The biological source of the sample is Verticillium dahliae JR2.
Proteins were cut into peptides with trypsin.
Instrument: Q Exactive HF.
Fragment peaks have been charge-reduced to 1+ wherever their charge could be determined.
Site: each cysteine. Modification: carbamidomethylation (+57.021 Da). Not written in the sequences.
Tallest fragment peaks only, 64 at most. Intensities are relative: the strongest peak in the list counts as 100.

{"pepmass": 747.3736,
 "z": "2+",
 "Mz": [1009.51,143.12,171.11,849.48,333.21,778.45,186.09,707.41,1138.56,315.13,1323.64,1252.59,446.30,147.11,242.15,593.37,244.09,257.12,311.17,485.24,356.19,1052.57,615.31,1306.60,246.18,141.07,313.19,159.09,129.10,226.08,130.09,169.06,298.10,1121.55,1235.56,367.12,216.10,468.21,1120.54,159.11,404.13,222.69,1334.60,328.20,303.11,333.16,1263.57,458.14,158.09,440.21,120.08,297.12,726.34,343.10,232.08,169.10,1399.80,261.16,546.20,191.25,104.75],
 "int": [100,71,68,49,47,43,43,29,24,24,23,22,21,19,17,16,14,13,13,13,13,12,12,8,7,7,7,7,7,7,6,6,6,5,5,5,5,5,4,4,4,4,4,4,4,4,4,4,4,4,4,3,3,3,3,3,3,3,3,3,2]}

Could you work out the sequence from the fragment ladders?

Precursor record: m/z 747.3736 | charge 2+ | neutral mass 1492.733 Da.

For the y series, read from the C-terminus and start from water plus a proton (19.018):
y1 147.11: +128.09 = K
y2 246.18: +99.07 = V
y3 333.21: +87.03 = S
y4 446.30: +113.09 = L/I
y5 593.37: +147.07 = F
y6 707.41: +114.04 = N
y7 778.45: +71.04 = A
y8 849.48: +71.03 = A
y9 1009.51: +160.03 = C(+57.02)
y10 1138.56: +129.05 = E
y11 1252.59: +114.03 = N
y12 1323.64: +71.05 = A
Last y ion to MH+: 170.10 = a gap that could be A + V, or G + L/I

b series, N-terminal end first, starting from the mass of a proton (1.007):
b2 171.11: +170.10 = a gap that could be A + V, or G + L/I
b3 242.15: +71.04 = A
b4 356.19: +114.04 = N
b5 485.24: +129.05 = E

Combined: <170.10>ANECAANFLSVK. These steps give only the mass of each gap. L is written for L/I.

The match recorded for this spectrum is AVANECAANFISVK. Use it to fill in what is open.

170.10 Da is AV, whose residues add up to 170.106.
Total: 1492.734 Da calculated, 1492.733 Da from the precursor.

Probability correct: 0.99
Identified fragments: 120.08 -> imm(F); 129.10 -> y1-H2O; 130.09 -> y1-NH3; 143.12 -> a2; 147.11 -> y1; 158.09 -> AN-CO internal; 171.11 -> b2; 186.09 -> AN internal; 216.10 -> NE-CO internal; 226.08 -> NE-H2O internal; 232.08 -> CA internal; 242.15 -> b3; 244.09 -> NE internal; 246.18 -> y2; 257.12 -> AAN internal; 261.16 -> FI internal; 297.12 -> ANE-H2O internal; 303.11 -> CAA internal; 315.13 -> ANE internal; 328.20 -> a4; 333.21 -> y3; 356.19 -> b4; 446.30 -> y4; 468.21 -> b5-NH3; 485.24 -> b5; 593.37 -> y5; 707.41 -> y6; 778.45 -> y7; 849.48 -> y8; 1009.51 -> y9; 1120.54 -> y10-H2O; 1138.56 -> y10; 1235.56 -> y11-NH3; 1252.59 -> y11; 1306.60 -> y12-NH3; 1323.64 -> y12